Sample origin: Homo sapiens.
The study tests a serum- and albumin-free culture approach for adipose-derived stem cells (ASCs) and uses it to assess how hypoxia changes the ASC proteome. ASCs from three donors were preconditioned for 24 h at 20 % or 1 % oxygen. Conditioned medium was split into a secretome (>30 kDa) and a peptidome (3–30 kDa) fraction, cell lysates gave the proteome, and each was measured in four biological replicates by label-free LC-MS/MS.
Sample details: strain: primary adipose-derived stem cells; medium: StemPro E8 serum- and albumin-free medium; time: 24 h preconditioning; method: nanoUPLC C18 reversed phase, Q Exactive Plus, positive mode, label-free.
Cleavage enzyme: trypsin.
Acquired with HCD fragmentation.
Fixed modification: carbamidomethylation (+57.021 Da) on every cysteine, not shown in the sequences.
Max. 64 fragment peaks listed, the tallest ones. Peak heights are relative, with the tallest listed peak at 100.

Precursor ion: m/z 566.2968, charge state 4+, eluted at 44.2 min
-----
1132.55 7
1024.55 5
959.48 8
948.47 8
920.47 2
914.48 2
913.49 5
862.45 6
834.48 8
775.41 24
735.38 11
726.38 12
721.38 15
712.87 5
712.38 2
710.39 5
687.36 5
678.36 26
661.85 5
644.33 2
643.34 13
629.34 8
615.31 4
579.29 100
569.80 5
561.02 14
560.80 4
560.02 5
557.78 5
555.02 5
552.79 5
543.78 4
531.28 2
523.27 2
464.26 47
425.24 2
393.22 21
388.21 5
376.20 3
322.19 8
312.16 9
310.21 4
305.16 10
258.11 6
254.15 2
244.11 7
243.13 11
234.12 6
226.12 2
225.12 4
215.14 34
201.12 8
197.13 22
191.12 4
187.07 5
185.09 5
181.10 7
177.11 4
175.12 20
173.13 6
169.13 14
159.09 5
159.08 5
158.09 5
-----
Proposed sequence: ELISERWKNFPSPVDAAFR (0.99)
PTMs: none
Bonds covered: 9 of 18
From protein: Hemopexin (HPX, P02790)
Precursor neutral mass: 2261.158 Da
Residues the ladder does not order: E1-L2, I3-P11
Labelled peaks:
158.09  y1-NH3
159.08  internal DA-CO
159.09  imm. W
169.13  internal PV-CO
173.13  internal IS-CO
175.12  y1
185.09  internal PS
187.07  internal DA
197.13  internal PV
201.12  internal IS
215.14  a2
225.12  b2-H2O
243.13  b2
258.11  internal DAA
305.16  y2-NH3
312.16  internal PVD
322.19  y2
376.20  y3-NH3
388.21  y7²⁺
393.22  y3
425.24  b4-H2O
464.26  y4
569.80  b9-H2O²⁺
579.29  y5
643.34  b10-H2O²⁺
678.36  y6
710.39  b6-H2O
735.38  b12-H2O²⁺
775.41  y7
862.45  y8
1024.55  b8-H2O